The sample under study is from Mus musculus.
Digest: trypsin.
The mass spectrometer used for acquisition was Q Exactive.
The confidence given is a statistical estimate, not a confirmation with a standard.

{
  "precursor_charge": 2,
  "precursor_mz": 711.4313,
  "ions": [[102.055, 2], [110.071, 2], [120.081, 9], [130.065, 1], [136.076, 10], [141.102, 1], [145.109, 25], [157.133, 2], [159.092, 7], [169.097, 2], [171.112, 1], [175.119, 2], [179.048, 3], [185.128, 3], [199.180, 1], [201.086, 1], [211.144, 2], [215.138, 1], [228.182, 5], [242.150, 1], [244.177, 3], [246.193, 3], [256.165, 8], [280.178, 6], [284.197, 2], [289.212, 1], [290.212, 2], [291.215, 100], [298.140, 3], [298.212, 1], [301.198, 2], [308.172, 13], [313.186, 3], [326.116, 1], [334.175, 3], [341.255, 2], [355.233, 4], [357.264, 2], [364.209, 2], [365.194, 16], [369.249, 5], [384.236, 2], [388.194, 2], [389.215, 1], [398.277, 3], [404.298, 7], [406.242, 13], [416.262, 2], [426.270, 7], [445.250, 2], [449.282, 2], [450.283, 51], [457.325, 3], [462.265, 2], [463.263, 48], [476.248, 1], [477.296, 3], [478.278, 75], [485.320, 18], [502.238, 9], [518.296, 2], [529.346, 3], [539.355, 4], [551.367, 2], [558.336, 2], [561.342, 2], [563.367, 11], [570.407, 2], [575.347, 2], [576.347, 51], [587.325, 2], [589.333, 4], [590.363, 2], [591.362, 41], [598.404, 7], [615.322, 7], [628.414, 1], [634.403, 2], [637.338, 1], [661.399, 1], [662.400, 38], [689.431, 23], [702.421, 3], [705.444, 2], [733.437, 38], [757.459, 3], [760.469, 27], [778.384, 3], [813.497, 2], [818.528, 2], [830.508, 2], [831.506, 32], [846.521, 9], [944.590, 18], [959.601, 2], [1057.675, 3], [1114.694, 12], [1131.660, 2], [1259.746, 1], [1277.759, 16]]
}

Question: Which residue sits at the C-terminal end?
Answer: K, that is, lysine.

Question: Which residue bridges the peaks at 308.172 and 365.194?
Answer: The spacing comes out at 57.022. That corresponds to glycine (G), residue mass 57.021.

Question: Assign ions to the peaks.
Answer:
291.215 y1 +K[iTRAQ4plex]
406.242 y2 +D
463.263 y3 +G
576.347 y4 +L
689.431 y5 +I
760.469 y6 +A
831.506 y7 +A
944.590 y8 +L
1057.675 y9 +L
529.346 y9^2
1114.694 y10 +G
308.172 b1 +[iTRAQ4plex]-Y
365.194 b2 +G
478.278 b3 +L
591.362 b4 +L
662.400 b5 +A
733.437 b6 +A
846.521 b7 +I
959.601 b8 +L
1131.660 b10 +GD
389.215 y2-17
445.250 y3-18
558.336 y4-18
813.497 y7-18
280.178 a1
450.283 a3
563.367 a4
634.403 a5
705.444 a6
818.528 a7
157.133 int LA-28
171.112 int GL
185.128 int LA
256.165 int LAA
284.197 int GLL
298.212 int LLA
355.233 int GLLA
369.249 int LLAA
136.076 imm. Y
145.109 tag ion

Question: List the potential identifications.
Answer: [iTRAQ4plex]-YGLLAAILGDK[iTRAQ4plex], probability 99%

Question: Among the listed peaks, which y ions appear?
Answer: y1, y2, y3, y4, y5, y6, y7, y8, y9 and y10.